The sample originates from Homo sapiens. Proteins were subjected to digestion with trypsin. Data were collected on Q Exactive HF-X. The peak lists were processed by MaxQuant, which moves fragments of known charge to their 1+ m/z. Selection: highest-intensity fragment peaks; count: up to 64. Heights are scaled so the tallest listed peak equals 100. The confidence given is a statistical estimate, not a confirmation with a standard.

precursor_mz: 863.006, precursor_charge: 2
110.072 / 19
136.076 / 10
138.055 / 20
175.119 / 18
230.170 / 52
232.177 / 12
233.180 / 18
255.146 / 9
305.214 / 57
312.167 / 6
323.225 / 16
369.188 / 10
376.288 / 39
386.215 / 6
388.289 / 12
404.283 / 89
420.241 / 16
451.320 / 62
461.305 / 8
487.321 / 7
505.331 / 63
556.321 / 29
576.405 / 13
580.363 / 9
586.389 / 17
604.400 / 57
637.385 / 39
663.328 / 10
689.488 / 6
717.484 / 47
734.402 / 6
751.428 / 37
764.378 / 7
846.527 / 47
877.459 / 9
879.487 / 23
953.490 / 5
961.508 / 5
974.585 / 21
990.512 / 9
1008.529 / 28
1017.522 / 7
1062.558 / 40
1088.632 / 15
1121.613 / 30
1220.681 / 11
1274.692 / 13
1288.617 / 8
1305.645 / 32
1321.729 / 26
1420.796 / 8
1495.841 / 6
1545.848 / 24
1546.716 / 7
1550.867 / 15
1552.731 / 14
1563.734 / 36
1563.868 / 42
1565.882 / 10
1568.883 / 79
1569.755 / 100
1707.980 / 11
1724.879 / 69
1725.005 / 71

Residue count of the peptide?
Peptide length = 10 residues.

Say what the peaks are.
451.320 is y1 +K(+304.21), 580.363 is y2 +E, 637.385 is y3 +G, 751.428 is y4 +N, 879.487 is y5 +Q, 1008.529 is y6 +E, 1121.613 is y7 +L, 1220.681 is y8 +V, 1321.729 is y9 +T, 404.283 is b1 +(+304.21)-V, 505.331 is b2 +T, 604.400 is b3 +V, 717.484 is b4 +L, 846.527 is b5 +E, 974.585 is b6 +Q, 1088.632 is b7 +N, 1274.692 is b9 +GE, 734.402 is y4-NH3, 990.512 is y6-H2O, 487.321 is b2-H2O, 586.389 is b3-H2O, 376.288 is a1, 576.405 is a3, 689.488 is a4, 1725.005 is precursor, 305.214 is whole tag

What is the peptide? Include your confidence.
(+304.21)-VTVLEQNGEK(+304.21) (confident)

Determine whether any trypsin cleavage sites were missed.
It has none.

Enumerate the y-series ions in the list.
y1, y2, y3, y4, y5, y6, y7, y8 and y9.